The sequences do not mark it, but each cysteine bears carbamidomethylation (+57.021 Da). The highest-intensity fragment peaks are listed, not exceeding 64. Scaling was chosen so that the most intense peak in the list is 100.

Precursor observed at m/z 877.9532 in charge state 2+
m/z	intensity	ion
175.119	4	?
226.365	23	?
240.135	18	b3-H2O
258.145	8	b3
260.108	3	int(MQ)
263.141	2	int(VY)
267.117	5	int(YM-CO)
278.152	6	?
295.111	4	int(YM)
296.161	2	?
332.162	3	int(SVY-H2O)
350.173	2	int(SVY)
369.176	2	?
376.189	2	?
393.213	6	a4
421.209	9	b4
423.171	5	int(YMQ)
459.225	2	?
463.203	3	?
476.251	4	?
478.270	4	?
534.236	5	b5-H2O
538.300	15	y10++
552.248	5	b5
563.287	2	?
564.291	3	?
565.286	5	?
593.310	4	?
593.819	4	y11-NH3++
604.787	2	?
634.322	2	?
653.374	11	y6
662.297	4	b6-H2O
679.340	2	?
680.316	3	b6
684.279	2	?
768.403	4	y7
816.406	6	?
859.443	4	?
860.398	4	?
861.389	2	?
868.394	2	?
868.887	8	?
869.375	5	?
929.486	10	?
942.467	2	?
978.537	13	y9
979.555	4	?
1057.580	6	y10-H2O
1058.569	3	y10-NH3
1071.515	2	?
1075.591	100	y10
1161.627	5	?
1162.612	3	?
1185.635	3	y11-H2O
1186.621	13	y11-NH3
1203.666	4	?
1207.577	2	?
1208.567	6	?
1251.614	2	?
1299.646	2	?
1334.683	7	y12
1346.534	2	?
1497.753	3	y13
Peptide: ASVYMQPPIDGQAHIK [0.90]
Molecular formula: C78H123N21O23S
Precursor error: +5.5 ppm
Matched intensity: 64%
Bonds covered: 7 of 15
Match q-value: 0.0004
Protein: Protein FAM83G (FAM83G, A6ND36)
Location: 147-162
Measured neutral mass: 1753.892 Da
Stretches of unproven order: A1-V3, P8-I9, G11-K16

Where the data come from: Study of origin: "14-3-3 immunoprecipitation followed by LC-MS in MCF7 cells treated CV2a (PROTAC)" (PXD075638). Taxon: Homo sapiens. The digesting enzyme was trypsin. How were the spectra acquired? On Orbitrap Exploris 480, using HCD.